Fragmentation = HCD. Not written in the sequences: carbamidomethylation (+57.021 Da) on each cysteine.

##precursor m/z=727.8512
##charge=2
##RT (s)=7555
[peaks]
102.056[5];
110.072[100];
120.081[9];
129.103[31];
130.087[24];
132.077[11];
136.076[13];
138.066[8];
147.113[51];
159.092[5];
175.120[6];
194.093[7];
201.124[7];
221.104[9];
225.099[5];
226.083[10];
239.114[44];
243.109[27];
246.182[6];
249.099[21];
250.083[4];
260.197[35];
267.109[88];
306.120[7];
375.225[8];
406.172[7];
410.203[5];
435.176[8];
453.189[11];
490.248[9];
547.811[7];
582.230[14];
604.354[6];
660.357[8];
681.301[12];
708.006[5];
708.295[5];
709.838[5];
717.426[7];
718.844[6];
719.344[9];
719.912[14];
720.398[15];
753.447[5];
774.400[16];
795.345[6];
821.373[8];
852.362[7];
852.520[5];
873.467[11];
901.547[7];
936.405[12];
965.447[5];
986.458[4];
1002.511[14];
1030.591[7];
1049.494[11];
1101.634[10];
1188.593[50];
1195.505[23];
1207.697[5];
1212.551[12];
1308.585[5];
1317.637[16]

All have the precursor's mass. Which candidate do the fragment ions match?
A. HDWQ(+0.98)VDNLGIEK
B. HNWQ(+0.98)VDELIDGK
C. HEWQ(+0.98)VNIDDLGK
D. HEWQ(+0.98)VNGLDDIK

D fits best.

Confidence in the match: 0.99
Fragment assignments: 102.056: E immonium, 110.072: H immonium, 129.103: y1-H2O, 130.087: y1-NH3, 147.113: y1, 159.092: W immonium, 239.114: a2, 249.099: b2-H2O, 260.197: y2, 267.109: b2, 375.225: y3, 435.176: b3-H2O, 453.189: b3, 490.248: y4, 582.230: b4, 660.357: y6, 681.301: b5, 718.844: prec-H2O 2+, 719.344: prec-NH3 2+, 774.400: y7, 795.345: b6, 852.362: b7, 873.467: y8, 965.447: b8, 1002.511: y9, 1188.593: y10, 1195.505: b10, 1308.585: b11, 1317.637: y11